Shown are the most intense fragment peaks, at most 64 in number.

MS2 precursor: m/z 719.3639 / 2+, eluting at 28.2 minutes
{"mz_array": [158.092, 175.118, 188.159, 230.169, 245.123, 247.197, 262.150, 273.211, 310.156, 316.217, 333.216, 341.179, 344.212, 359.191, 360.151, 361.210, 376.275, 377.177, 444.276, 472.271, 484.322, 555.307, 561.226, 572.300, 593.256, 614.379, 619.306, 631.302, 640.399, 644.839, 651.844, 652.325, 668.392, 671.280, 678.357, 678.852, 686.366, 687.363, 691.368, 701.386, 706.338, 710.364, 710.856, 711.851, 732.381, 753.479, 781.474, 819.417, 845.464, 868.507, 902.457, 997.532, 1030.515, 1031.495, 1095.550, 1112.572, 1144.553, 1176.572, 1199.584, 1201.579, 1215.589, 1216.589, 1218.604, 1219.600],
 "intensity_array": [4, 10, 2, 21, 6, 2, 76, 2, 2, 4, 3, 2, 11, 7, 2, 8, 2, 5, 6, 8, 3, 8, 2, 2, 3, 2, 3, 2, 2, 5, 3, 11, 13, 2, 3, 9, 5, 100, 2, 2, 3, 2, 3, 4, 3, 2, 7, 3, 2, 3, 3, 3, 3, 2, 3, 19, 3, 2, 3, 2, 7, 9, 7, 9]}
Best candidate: (+229.16)-NQM(+15.99)LISEDSR
Confidence: 99%
PTMs: a TMT 6/10/11-plex tag on the N-terminus and oxidation on M3; Formula: C55[13C]4H101N16[15N]O22S; Error: +0.0 ppm; Share of listed intensity explained: 70%; Backbone bonds with an ion: 8 of 9
Identified fragments: 158.092 [y1-NH3]; 175.118 [y1]; 230.169 [cleaved tag]; 245.123 [y2-NH3]; 262.150 [y2]; 316.217 [a1]; 344.212 [b1]; 360.151 [y3-NH3]; 377.177 [y3]; 444.276 [a2]; 472.271 [b2]; 555.307 [b3-CH4SO]; 593.256 [y5]; 619.306 [b3]; 668.392 [b4-CH4SO]; 687.363 [p-CH4SO²⁺]; 706.338 [y6]; 710.364 [p-H2O²⁺]; 710.856 [p-NH3²⁺]; 732.381 [b4]; 781.474 [b5-CH4SO]; 819.417 [y7]; 845.464 [b5]; 868.507 [b6-CH4SO]; 902.457 [y8-CH4SO]; 1030.515 [y9-CH4SO]; 1112.572 [b8-CH4SO]; 1176.572 [b8]

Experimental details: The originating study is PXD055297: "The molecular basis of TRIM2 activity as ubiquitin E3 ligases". Species listed for the study: Homo sapiens and Mus musculus. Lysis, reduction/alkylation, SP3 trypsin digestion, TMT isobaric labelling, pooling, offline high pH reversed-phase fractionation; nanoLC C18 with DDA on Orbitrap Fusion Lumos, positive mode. Conditions of this sample: method: TMT isobaric labelling, high pH reversed-phase fractionation, nanoLC-MS/MS DDA; fraction: fraction 7. For digestion, trypsin was used. Acquired with HCD fragmentation.